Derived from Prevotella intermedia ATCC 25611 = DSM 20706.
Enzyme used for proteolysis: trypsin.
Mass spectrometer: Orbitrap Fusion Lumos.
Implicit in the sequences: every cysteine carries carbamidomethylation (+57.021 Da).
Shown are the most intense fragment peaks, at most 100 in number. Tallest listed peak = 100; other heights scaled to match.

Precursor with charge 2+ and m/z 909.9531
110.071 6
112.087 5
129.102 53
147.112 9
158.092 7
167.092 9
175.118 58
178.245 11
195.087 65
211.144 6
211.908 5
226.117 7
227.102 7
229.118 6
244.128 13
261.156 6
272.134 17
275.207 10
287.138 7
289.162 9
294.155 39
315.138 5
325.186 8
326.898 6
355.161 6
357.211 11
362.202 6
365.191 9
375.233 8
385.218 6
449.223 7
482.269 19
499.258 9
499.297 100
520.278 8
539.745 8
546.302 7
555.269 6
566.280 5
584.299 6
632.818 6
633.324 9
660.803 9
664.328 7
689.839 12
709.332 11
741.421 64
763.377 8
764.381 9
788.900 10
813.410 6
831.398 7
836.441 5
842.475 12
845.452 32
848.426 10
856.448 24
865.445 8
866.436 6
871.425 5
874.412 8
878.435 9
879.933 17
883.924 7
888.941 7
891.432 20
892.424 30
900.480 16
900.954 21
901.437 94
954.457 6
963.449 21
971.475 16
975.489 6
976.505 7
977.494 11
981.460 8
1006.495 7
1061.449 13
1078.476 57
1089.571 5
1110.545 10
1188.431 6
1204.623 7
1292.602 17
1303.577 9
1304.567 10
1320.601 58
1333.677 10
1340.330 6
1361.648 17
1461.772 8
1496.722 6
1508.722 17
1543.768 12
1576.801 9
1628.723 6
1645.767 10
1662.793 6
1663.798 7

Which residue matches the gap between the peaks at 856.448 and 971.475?
Difference 115.027, in line with aspartate (D) (residue mass 115.027).

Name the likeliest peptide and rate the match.
GHVFNHRDDLEPINR
Confidence: 99%
Other possibilities: -

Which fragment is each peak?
[(110.071, "H immonium"), (112.087, "R-NH3 immonium"), (158.092, "y1-NH3"), (167.092, "a2"), (175.118, "y1"), (195.087, "b2"), (211.144, "int(PI)"), (227.102, "int(EP)"), (229.118, "int(DL)"), (272.134, "y2-NH3"), (289.162, "y2"), (294.155, "b3"), (325.186, "int(PIN)"), (385.218, "y3-NH3"), (482.269, "y4-NH3"), (499.297, "y4"), (539.745, "b9^2+"), (555.269, "b5"), (632.818, "y10^2+"), (633.324, "y10^2+ isotope"), (660.803, "b11^2+"), (689.839, "y11^2+"), (709.332, "b12^2+"), (741.421, "y6"), (763.377, "y12^2+"), (831.398, "b7-NH3"), (848.426, "b7"), (856.448, "y7"), (901.437, "parent-NH3^2+"), (954.457, "y8-NH3"), (963.449, "b8"), (971.475, "y8"), (1061.449, "b9-NH3"), (1078.476, "b9"), (1110.545, "y9-NH3"), (1292.602, "a11"), (1303.577, "b11-NH3"), (1320.601, "b11"), (1361.648, "y11-NH3"), (1508.722, "y12-NH3")]

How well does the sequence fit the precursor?
Taking 909.9533 as the calculated m/z, the error equals -0.3 ppm.

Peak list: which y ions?
y1, y2, y4, y6, y7, y8, y10, y11 and y12.

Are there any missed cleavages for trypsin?
The enzyme failed to cut after R7, giving a count of 1.

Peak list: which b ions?
b2, b3, b5, b7, b8, b9, b11 and b12.